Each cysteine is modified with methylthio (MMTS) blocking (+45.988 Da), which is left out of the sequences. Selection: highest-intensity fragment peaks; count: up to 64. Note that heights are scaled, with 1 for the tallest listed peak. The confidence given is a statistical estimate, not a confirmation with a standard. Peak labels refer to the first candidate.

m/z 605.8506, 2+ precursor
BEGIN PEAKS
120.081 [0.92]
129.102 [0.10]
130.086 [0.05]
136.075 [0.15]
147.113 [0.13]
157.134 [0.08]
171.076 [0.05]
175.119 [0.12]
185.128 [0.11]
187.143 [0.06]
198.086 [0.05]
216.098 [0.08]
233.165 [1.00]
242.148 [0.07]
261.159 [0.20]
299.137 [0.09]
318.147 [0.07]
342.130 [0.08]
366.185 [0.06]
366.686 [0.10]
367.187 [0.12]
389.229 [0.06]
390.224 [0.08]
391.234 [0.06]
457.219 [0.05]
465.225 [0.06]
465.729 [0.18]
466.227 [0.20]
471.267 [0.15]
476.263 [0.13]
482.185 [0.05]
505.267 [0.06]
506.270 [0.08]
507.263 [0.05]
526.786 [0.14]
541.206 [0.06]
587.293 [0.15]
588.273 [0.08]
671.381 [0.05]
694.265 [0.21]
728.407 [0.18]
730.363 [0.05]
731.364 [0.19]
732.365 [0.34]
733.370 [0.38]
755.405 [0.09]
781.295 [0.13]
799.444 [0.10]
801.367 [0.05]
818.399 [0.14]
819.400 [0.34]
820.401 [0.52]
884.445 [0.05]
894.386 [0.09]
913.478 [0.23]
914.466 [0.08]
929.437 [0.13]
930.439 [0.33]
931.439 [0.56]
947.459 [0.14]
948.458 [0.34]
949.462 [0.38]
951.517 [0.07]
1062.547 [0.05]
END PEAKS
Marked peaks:
157.134 → a_2
175.119 → y_1
185.128 → b_2
471.267 → y_4
505.267 → y_10-17(2+)
671.381 → y_6
728.407 → y_7
799.444 → y_8
913.478 → y_9
Peptide: ALINAGSIPAQR - fairly confident, 90%
Modified residues: none | Formula: C52H91N17O16 | Monoisotopic mass: 1209.6830 Da | Matched intensity: 10% | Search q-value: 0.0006 | Protein match: Apolipoprotein L 9a (Apol9a, Q5XIB6) | Residues: 224-235
Probable second peptide in the scan: LGM(ox)LSPDGTCR (2+, m/z 606.27): b_3 318.147, y_4 482.185, y_6 694.265, y_7 781.295, y_8 894.386

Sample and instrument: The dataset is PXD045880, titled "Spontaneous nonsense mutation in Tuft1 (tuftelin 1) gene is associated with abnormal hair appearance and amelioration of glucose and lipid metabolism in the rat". Sample source (organism): Rattus norvegicus. Recorded for this sample: strain: BXH6 recombinant inbred; material: liver; genotype: Tuft1 nonsense mutant. Digestion was done with trypsin. How were the spectra acquired? On Orbitrap Exploris 480, using HCD.